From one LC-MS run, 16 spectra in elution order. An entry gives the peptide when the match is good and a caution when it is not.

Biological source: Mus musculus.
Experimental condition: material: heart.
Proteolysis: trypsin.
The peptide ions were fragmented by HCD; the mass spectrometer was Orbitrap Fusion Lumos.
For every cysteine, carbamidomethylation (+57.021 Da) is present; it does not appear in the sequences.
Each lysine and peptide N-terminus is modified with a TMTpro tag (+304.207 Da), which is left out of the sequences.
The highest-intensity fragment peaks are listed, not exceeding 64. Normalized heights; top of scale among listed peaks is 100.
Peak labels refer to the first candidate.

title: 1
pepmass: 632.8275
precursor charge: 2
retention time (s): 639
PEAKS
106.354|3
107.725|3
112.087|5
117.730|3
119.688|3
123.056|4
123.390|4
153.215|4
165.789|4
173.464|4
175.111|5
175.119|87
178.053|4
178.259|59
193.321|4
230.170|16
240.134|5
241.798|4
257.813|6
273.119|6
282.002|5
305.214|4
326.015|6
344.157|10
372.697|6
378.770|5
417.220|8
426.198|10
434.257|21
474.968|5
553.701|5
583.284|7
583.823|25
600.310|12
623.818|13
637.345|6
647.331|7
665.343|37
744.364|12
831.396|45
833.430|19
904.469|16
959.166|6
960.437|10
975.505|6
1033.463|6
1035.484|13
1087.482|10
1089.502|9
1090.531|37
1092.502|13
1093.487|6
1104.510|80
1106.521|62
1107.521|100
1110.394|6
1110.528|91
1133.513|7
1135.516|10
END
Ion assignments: Imm-R-NH3 (112.087), y1 (175.119), int(PAA) (240.134), y2-NH3 (273.119), whole tag (305.214), y3-NH3 (344.157), int(PAAAD) (426.198), b1 (434.257), y6-NH3 (583.284), y6 (600.310), prec-H2O²⁺ (623.818), a4 (637.345), b4-H2O (647.331), b4 (665.343), y8 (744.364), y9 (831.396), b6 (833.430), b7 (904.469), b8 (975.505), b9 (1090.531)
Candidates, best first:
1) ESGSPAAADR 0.99
Cleavages seen: 7 of 9

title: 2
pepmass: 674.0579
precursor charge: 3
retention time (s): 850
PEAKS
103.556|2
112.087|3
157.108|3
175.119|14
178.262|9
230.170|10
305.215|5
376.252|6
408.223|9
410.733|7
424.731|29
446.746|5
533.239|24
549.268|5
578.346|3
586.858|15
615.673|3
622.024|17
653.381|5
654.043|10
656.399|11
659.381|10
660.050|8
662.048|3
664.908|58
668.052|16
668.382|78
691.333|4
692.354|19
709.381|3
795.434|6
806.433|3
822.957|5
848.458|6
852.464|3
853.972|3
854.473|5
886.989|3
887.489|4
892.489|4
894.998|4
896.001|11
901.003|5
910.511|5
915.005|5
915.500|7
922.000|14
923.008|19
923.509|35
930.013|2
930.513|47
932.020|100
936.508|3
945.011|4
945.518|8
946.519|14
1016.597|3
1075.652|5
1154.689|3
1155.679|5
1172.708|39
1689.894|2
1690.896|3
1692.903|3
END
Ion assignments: Imm-R-NH3 (112.087), y1-H2O (157.108), y1 (175.119), whole tag (305.215), b1 (376.252), b5²⁺ (424.731), y9-NH3²⁺ (578.346), y9²⁺ (586.858), y10-NH3²⁺ (656.399), y10²⁺ (664.908), prec-H2O³⁺ (668.052), prec-NH3³⁺ (668.382), b4 (692.354), y13²⁺ (822.957), b5 (848.458), b13-NH3²⁺ (915.005), b13-NH3²⁺+i (915.500), y8 (1075.652), y9-H2O (1154.689), y9-NH3 (1155.679), y9 (1172.708)
Candidates, best first:
1) ASNDRPPGTGGVKR 0.90
Cleavages seen: 5 of 13

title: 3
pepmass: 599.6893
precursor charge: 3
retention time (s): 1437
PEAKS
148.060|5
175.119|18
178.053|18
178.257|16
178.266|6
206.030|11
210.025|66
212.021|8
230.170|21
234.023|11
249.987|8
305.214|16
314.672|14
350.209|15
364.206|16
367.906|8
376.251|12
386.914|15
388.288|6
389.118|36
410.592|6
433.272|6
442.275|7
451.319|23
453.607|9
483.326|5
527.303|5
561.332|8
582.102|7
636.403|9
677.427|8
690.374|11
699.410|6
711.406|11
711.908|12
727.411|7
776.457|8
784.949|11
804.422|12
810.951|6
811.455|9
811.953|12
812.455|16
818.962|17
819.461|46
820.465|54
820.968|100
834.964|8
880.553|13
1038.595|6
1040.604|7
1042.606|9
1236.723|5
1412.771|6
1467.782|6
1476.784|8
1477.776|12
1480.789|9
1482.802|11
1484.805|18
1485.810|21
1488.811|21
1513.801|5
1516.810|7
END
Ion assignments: y1 (175.119), whole tag (305.214), b1 (376.251), b2 (433.272), b3 (561.332), y3-NH3 (677.427), b4 (690.374), y10²⁺ (711.406), y10²⁺+i (711.908), b5 (804.422), y5 (880.553), y8 (1236.723)
Candidates, best first:
1) AGQENISVSKR 0.90
Cleavages seen: 7 of 10

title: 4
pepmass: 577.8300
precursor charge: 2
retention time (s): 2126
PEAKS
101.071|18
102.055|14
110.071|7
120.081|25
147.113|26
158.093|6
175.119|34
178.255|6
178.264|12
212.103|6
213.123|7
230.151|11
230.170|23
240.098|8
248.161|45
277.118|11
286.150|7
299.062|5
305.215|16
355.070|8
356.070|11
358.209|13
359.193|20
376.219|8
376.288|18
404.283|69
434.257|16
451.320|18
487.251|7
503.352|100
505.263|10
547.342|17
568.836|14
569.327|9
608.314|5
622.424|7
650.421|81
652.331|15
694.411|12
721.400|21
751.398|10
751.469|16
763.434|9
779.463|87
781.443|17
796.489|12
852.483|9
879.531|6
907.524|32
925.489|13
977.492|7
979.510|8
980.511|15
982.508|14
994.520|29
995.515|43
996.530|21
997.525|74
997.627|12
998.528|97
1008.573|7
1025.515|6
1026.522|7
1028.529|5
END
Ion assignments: Imm-Q (101.071), Imm-E (102.055), Imm-F (120.081), y1-NH3 (158.093), y1 (175.119), y2-NH3 (286.150), whole tag (305.215), b1 (434.257), b2 (547.342), y5 (608.314), b3 (694.411), y6 (721.400), b4-H2O (763.434), b4 (781.443), b5 (852.483)
Candidates, best first:
1) EIFSAQR 0.90
Cleavages seen: 6 of 6

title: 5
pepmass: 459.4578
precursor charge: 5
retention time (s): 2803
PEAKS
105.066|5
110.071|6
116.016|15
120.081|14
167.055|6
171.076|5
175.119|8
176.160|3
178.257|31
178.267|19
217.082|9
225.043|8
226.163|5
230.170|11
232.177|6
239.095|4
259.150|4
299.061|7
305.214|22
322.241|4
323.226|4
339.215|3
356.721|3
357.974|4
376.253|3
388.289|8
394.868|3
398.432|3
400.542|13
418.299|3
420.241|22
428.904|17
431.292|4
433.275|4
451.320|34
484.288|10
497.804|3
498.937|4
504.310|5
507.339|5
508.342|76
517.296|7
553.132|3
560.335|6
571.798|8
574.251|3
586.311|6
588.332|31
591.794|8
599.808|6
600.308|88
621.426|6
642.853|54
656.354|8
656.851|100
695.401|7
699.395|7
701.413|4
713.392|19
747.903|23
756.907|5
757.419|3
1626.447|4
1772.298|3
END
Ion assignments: Imm-H (110.071), y1²⁺ (226.163), whole tag (305.214), b8³⁺ (400.542), b1 (433.275), y1 (451.320), b2 (504.310), y2 (508.342), b7²⁺ (571.798), b8-NH3²⁺ (591.794), b8²⁺ (600.308), y3 (621.426), b9²⁺ (656.851), b10²⁺ (713.392), b11-H2O²⁺ (747.903), b11²⁺ (756.907)
Candidates, best first:
1) QASHREEGILSCIGK 0.99
Cleavages seen: 10 of 14

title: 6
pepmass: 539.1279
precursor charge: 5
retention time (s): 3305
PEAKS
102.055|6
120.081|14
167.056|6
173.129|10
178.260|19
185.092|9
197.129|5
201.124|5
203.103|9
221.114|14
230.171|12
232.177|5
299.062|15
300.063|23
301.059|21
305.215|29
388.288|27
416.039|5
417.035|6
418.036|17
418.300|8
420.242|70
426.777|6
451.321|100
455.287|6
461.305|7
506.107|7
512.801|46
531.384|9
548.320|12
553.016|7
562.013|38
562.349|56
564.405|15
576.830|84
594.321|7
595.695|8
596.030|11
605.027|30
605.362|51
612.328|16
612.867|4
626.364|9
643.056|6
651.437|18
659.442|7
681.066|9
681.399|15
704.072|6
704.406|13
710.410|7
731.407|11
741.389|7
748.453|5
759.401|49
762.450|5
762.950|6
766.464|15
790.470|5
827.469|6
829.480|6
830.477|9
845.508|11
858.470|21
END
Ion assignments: Imm-E (102.055), int(SL-CO) (173.129), int(SL) (201.124), whole tag (305.215), b1 (420.242), b2²⁺ (426.777), y1 (451.321), b3²⁺ (455.287), b4²⁺ (512.801), b5²⁺ (548.320), b8³⁺ (562.013), b8³⁺+i (562.349), y2 (564.405), b6²⁺ (576.830), b9³⁺ (605.027), int(KGD) (605.362), b7²⁺ (626.364), y3 (651.437), b11³⁺ (681.066), b11³⁺+i (681.399), y4-H2O (748.453), y4 (766.464)
Candidates, best first:
1) DKGDAGVKELDSLK 0.99
Cleavages seen: 13 of 13

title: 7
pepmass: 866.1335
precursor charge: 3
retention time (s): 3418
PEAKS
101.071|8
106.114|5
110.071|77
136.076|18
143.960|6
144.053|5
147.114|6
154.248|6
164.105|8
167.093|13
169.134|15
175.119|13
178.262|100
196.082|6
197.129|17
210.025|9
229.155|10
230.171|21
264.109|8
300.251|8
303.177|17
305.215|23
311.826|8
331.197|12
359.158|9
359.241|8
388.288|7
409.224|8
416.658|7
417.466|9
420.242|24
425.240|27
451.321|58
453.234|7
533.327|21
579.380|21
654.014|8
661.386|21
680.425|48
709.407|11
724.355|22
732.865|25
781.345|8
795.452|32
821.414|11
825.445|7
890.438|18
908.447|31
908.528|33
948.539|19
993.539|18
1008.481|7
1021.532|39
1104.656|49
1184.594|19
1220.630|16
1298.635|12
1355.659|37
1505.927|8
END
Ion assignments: Imm-Q (101.071), Imm-H (110.071), Imm-Y (136.076), int(PV-CO) (169.134), int(PV) (197.129), whole tag (305.215), b1 (420.242), int(PVLD) (425.240), y1 (451.321), b2 (533.327), y2 (579.380), b3 (661.386), y3 (680.425), y4 (795.452), b4 (821.414), b5-H2O (890.438), b5 (908.447), y5 (908.528), a6 (993.539), b6 (1021.532), y7 (1104.656), b7 (1184.594), b8 (1298.635), b9 (1355.659)
Candidates, best first:
1) DLQCSLYNGHPVLDTQK 0.90
Cleavages seen: 15 of 16

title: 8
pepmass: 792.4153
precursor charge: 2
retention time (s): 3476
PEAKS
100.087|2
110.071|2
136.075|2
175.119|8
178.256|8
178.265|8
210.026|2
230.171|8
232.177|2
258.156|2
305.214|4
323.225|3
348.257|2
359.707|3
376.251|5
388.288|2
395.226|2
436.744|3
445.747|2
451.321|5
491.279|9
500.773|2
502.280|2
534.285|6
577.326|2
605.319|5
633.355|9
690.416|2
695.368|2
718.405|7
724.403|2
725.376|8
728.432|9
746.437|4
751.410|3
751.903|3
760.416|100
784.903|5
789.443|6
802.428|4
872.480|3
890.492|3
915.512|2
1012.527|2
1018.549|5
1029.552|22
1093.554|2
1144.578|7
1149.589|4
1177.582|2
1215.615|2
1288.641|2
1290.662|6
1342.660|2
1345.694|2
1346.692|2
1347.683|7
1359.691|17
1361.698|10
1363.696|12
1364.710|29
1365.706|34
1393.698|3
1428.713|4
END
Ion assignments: y1 (175.119), y2-CH4SO (258.156), whole tag (305.214), a1 (348.257), b1 (376.251), b2 (491.279), y4-CH4SO (502.280), a3 (577.326), b3 (605.319), b4 (718.405), prec-CH4SO²⁺ (760.416), b5 (789.443), y7-CH4SO (802.428), b6-H2O (872.480), b6 (890.492), y8-CH4SO (915.512), b7 (1018.549), y9-CH4SO (1029.552), y9 (1093.554), y10-CH4SO (1144.578), b8 (1149.589)
Candidates, best first:
1) ADNLATQMLM(ox)R 0.85
2) none of these 0.15
Cleavages seen: 9 of 10

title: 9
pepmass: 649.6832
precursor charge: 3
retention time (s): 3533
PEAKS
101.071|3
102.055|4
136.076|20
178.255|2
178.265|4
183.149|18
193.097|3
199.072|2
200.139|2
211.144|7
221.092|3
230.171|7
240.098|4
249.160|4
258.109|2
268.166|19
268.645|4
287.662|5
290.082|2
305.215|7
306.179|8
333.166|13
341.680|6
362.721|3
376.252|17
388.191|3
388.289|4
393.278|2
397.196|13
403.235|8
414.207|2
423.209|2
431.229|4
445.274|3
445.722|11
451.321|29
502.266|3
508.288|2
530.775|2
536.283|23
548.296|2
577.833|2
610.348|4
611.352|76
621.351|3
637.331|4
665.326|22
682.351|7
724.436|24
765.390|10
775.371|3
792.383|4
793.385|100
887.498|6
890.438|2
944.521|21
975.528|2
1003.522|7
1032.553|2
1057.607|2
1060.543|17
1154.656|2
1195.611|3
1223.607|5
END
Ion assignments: Imm-Q (101.071), Imm-E (102.055), Imm-Y (136.076), int(PL-CO) (183.149), int(GY-CO) (193.097), int(PL) (211.144), int(GY) (221.092), int(EQ-H2O) (240.098), int(EQ) (258.109), int(PLG) (268.166), int(CE) (290.082), whole tag (305.215), y2²⁺ (306.179), y3²⁺ (362.721), b1 (376.252), int(PLGY) (431.229), y1 (451.321), a2 (508.288), b2 (536.283), y7²⁺ (577.833), y2 (611.352), a3 (637.331), b3 (665.326), y3 (724.436), a4 (765.390), b4-H2O (775.371), b4 (793.385), y4 (887.498), b5 (890.438), y5 (944.521), a6 (975.528), b6 (1003.522), a7 (1032.553), y6 (1057.607), b7 (1060.543), y7 (1154.656), a8 (1195.611), b8 (1223.607)
Candidates, best first:
1) ACEQPLGYICK 0.99
Cleavages seen: 10 of 10

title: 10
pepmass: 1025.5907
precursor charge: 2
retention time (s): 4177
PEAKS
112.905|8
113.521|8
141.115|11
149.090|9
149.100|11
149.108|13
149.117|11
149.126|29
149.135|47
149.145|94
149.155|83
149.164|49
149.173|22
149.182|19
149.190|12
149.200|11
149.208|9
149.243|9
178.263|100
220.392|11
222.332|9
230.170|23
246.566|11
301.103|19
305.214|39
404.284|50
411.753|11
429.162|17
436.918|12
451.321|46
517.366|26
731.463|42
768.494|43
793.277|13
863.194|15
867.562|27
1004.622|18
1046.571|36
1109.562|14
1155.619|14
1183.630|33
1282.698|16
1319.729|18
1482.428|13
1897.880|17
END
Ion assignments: whole tag (305.214), b1 (404.284), y1 (451.321), b2 (517.366), b4 (731.463), y4 (768.494), y5 (867.562), y6 (1004.622), b7 (1046.571), b8 (1183.630), b9 (1282.698), y9 (1319.729)
Candidates, best first:
1) VLVDGEEHVGFLK 0.90
Cleavages seen: 7 of 12

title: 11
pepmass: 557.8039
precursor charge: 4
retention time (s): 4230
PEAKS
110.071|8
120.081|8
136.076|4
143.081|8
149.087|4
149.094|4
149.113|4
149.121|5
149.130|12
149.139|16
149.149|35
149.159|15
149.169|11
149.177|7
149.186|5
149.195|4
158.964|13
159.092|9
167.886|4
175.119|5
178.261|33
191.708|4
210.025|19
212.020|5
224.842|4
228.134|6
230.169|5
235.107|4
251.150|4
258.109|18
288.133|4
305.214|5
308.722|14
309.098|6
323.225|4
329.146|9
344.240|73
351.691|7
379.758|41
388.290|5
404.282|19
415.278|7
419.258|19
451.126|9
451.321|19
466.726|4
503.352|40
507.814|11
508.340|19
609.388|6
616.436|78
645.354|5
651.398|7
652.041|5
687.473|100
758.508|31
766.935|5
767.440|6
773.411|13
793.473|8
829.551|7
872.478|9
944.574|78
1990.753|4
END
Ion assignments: Imm-F (120.081), Imm-W (159.092), whole tag (305.214), b1 (419.258), y1 (451.321), y2 (508.340), y3 (609.388), b3 (645.354), b5 (773.411), y5 (793.473), b6 (872.478)
Candidates, best first:
1) NPEGAVFTWEPSTGK 0.90
Cleavages seen: 8 of 14

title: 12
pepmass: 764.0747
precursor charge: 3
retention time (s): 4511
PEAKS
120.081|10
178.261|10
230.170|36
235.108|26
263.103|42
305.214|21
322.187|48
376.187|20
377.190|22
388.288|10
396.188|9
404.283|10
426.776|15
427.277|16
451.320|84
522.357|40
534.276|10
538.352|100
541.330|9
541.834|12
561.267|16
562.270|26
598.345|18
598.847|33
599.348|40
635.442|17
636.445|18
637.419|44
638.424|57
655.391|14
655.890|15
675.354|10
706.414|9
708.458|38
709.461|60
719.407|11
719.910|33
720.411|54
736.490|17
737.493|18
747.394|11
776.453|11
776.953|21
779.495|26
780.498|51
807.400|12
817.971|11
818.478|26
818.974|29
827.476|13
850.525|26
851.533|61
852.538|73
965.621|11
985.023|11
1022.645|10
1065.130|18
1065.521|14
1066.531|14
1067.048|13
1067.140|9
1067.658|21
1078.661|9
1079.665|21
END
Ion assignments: Imm-F (120.081), whole tag (305.214), y2 (322.187), b1 (404.283), b4 (807.400), b12²⁺ (985.023)
Candidates, best first:
1) VCNELAMLGKEDFR 0.60
2) none of these 0.40

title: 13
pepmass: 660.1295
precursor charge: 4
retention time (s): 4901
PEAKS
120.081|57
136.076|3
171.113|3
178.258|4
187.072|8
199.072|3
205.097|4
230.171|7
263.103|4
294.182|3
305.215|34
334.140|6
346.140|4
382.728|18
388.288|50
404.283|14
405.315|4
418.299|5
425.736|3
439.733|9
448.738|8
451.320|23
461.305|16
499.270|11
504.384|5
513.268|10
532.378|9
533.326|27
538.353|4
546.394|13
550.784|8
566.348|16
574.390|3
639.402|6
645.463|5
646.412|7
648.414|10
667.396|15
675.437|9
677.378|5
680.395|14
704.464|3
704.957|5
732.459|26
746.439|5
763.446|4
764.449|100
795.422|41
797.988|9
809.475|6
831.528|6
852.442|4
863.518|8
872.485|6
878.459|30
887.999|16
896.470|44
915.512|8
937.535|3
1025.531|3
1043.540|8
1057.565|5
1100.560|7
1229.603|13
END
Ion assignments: Imm-F (120.081), int(GE) (187.072), int(FG) (205.097), int(FD) (263.103), whole tag (305.215), int(FGE) (334.140), y4²⁺ (382.728), b1 (404.283), y1 (451.320), int(KV-CO) (504.384), int(KV) (532.378), b2 (533.326), int(LK) (546.394), y2 (566.348), int(LKV) (645.463), y6²⁺ (648.414), y3 (667.396), int(ELK) (675.437), b3 (680.395), y7²⁺ (704.957), int(GELK) (732.459), y4-H2O (746.439), y4 (764.449), b4 (795.422), y9²⁺ (797.988), y5 (863.518), b5-H2O (878.459), b10²⁺ (887.999), b5 (896.470), b11²⁺ (937.535), b6-H2O (1025.531), b6 (1043.540), b7 (1100.560), b8 (1229.603)
Candidates, best first:
1) VEFDTFGELKVPTDK 0.99
Cleavages seen: 14 of 14
Probably co-isolated: DIIYIGGAPDVATLTR [z=3] - b3 (646.412), b4 (809.475), y8 (872.485), y11 (1057.565)

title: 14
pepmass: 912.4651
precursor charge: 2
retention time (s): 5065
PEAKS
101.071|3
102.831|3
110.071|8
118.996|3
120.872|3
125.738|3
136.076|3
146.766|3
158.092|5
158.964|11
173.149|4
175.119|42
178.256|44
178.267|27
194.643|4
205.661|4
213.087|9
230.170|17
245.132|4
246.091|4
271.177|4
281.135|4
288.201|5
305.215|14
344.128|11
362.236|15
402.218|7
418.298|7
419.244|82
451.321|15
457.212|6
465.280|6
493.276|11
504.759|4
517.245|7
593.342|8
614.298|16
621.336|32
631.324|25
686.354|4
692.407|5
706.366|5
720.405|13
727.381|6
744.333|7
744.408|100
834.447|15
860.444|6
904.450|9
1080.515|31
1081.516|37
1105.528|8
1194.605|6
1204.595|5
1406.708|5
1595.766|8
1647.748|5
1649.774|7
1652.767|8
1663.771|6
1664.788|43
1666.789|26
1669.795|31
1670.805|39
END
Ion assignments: Imm-Q (101.071), y1-NH3 (158.092), y1 (175.119), int(PD) (213.087), int(ML) (245.132), int(NM) (246.091), y2-NH3 (271.177), y2 (288.201), whole tag (305.215), int(PDM) (344.128), b1 (362.236), y3-NH3 (402.218), y3 (419.244), int(MDIP) (457.212), a2 (465.280), b2 (493.276), y4-NH3 (517.245), a3 (593.342), y5-NH3 (614.298), b3 (621.336), y5 (631.324), a4 (692.407), b4 (720.405), y6-NH3 (727.381), y6 (744.408), b5 (834.447), b7 (1080.515), b7+i (1081.516)
Candidates, best first:
1) GMQVNMDIPDMLR 0.99
Cleavages seen: 10 of 12

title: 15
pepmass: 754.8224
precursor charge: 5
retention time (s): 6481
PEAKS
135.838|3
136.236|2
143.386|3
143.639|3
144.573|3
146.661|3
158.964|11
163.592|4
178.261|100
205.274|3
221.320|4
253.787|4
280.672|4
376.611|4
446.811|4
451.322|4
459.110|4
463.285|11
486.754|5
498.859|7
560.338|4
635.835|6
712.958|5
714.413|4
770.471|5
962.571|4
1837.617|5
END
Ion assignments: y1 (451.322), b2 (463.285), y3²⁺ (498.859), b3 (560.338), y7²⁺ (712.958), b5 (714.413), y8²⁺ (770.471), y12²⁺ (962.571)
Candidates, best first:
1) TGPPGEEAQVTSQFIADVVDNSQVIKK 0.90
Cleavages seen: 8 of 26

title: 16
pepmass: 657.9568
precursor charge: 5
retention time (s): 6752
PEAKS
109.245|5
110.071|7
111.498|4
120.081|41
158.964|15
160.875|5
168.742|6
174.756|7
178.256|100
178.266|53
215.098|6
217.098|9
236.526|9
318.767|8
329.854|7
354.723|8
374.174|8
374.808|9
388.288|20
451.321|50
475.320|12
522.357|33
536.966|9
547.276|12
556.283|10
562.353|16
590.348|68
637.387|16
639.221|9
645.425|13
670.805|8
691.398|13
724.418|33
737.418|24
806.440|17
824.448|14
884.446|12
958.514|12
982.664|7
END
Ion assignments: Imm-F (120.081), y1 (451.321), b2 (475.320), y2 (522.357), a3 (562.353), b3 (590.348), y3 (637.387), int(EKE) (691.398), y4 (724.418), b4 (737.418), b5-H2O (806.440), b5 (824.448), y5 (884.446)
Candidates, best first:
1) GIDFSADTIEKELLNFCSDAK 0.90
Cleavages seen: 9 of 20